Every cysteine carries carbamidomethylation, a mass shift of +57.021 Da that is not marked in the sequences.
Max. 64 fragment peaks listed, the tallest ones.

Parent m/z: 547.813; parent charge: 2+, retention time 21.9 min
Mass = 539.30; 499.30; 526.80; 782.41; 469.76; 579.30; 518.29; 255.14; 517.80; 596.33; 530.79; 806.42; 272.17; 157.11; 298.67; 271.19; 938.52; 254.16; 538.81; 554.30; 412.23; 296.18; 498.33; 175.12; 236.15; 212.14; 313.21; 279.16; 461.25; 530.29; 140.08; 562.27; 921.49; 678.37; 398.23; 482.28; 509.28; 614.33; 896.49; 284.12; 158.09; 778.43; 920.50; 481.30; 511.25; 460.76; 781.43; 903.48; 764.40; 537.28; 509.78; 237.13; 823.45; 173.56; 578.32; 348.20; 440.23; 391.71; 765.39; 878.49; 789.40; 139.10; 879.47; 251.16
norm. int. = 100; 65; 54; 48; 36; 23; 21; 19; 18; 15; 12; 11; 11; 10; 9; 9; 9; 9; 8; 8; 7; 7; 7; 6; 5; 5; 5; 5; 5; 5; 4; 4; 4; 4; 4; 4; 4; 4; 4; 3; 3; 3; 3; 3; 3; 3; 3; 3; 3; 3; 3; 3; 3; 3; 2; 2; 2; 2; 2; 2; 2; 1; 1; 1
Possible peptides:
1. RRPADVQPR (0.99)
Modifications: none
Formula: C45H79N19O13
Monoisotopic mass: 1093.6105 Da
Intensity explained: 70%
Backbone bonds with an ion: 7 of 8
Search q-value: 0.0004
Measured neutral mass: 1093.611 Da
Peak labels: 157.11 y1-18, 158.09 y1-17, 175.12 y1, 254.16 y2-18, 255.14 y2-17, 272.17 y2, 284.12 int. PAD, 296.18 b2-17, 298.67 b5^2, 313.21 b2, 348.20 b6^2, 391.71 y7^2, 412.23 b7^2, 440.23 int. RPAD, 460.76 b8^2, 461.25 y8-17^2, 469.76 y8^2, 481.30 b4, 499.30 y4, 511.25 int. PADVQ, 538.81 precursor-18^2, 539.30 precursor-17^2, 578.32 b5-18, 579.30 b5-17, 596.33 b5, 614.33 y5, 678.37 b6-17, 764.40 y7-18, 765.39 y7-17, 782.41 y7, 806.42 b7-17, 823.45 b7, 903.48 b8-17, 920.50 b8, 921.49 y8-17, 938.52 y8

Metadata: Digestion was done with trypsin. These spectra were measured on Orbitrap Fusion.